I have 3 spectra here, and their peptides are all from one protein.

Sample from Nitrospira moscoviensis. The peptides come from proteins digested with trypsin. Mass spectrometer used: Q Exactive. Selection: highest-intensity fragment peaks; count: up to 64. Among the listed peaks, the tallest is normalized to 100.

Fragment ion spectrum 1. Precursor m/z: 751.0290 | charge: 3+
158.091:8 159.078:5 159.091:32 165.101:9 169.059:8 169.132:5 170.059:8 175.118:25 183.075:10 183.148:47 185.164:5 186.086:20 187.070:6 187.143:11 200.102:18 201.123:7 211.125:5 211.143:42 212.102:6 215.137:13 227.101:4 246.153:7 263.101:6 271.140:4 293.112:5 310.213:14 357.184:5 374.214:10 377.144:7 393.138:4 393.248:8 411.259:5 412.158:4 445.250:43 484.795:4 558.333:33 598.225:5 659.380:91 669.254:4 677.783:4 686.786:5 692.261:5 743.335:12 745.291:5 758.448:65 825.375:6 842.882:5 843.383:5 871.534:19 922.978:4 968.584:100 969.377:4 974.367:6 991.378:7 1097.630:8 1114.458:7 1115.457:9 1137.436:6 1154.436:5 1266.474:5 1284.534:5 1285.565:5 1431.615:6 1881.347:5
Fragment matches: 158.091 -> a2; 159.091 -> imm. W; 169.059 -> b2-NH3; 175.118 -> y1; 183.148 -> int(PL-CO); 186.086 -> b2; 187.070 -> int(GE); 187.143 -> int(TL-CO); 200.102 -> int(AQ); 201.123 -> int(VT); 211.143 -> int(PL); 215.137 -> int(TL); 227.101 -> int(EP); 246.153 -> y2; 263.101 -> int(FD); 271.140 -> int(AQA); 293.112 -> int(YE); 310.213 -> int(PLV); 357.184 -> y3-NH3; 374.214 -> y3; 377.144 -> int(FDN); 393.138 -> int(DNY); 411.259 -> int(PLVT); 412.158 -> b4-NH3; 445.250 -> y4; 484.795 -> y9²⁺; 558.333 -> y5; 598.225 -> b6-NH3; 659.380 -> y6; 745.291 -> b7-NH3; 758.448 -> y7; 871.534 -> y8; 968.584 -> y9; 974.367 -> b9-NH3; 991.378 -> b9; 1097.630 -> y10; 1154.436 -> b10; 1266.474 -> b11-NH3
Best candidate: ANWGGEFDNYEPLVTLAQAR (confidence 0.99)

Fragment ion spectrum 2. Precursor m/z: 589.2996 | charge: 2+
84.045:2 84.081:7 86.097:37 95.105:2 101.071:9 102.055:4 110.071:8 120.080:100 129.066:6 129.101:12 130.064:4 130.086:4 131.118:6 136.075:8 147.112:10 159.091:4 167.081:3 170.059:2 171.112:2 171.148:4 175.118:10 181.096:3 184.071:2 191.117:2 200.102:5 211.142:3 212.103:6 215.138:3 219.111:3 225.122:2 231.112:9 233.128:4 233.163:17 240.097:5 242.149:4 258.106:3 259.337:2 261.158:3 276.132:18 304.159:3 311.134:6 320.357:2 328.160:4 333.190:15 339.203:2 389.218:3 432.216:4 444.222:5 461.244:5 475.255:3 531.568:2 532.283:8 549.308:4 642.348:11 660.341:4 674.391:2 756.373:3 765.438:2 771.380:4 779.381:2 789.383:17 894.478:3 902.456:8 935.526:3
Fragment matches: 84.045 -> imm. E-H2O; 84.081 -> imm. K-NH3; 86.097 -> imm. L/I; 101.071 -> a2; 102.055 -> imm. E; 120.080 -> imm. F; 129.066 -> b2; 129.101 -> y1-H2O; 130.086 -> y1-NH3; 147.112 -> y1; 159.091 -> imm. W; 191.117 -> int(AF-CO); 200.102 -> int(QA); 219.111 -> int(AF); 233.163 -> int(FL-CO); 240.097 -> int(EQ-H2O); 258.106 -> int(EQ); 261.158 -> int(FL); 276.132 -> b3; 328.160 -> int(QAQ); 333.190 -> y2; 389.218 -> b4; 444.222 -> y3-NH3; 461.244 -> y3; 532.283 -> y4; 660.341 -> y5; 771.380 -> y6-H2O; 789.383 -> y6; 902.456 -> y7
Best candidate: GAFLEQAQWK (confidence 0.99)

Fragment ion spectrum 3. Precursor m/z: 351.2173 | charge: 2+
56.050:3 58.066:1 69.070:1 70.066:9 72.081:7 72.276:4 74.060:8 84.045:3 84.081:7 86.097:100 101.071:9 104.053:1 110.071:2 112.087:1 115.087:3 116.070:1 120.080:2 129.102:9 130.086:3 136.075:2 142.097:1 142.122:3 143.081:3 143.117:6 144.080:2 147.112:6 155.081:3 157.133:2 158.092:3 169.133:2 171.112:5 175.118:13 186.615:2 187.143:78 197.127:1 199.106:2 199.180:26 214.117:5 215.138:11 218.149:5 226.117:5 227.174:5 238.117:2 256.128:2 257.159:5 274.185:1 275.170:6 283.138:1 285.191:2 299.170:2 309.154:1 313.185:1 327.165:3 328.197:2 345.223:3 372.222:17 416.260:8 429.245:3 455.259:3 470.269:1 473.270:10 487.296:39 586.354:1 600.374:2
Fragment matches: 72.081 -> imm. V; 74.060 -> a1; 86.097 -> imm. L/I; 112.087 -> imm. R-NH3; 115.087 -> int(AA-CO); 143.081 -> int(AA); 143.117 -> int(AV-CO); 158.092 -> y1-NH3; 171.112 -> int(AV); 175.118 -> y1; 187.143 -> a2; 197.127 -> b2-H2O; 214.117 -> int(AAA); 215.138 -> b2; 257.159 -> y2-NH3; 274.185 -> y2; 313.185 -> int(AAAV); 328.197 -> y3-NH3; 345.223 -> y3; 416.260 -> y4; 470.269 -> y5-NH3; 487.296 -> y5; 600.374 -> y6
Best candidate: TLAAAVR (confidence 0.99)
Probably mixed in: LITPGAK [z=2] - 147.112 -> y1; 218.149 -> y2; 227.174 -> b2; 275.170 -> y3; 372.222 -> y4; 473.270 -> y5; 586.354 -> y6

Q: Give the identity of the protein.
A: Haem-binding uptake Tiki superfamily ChaN domain-containing protein (NITMOv2_0262, A0A0K2G6V1).

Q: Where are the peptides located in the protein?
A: GAFLEQAQWK (125-134), ANWGGEFDNYEPLVTLAQAR (135-154), TLAAAVR (238-244).

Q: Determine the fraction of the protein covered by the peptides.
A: Coverage 11% (37/329 residues).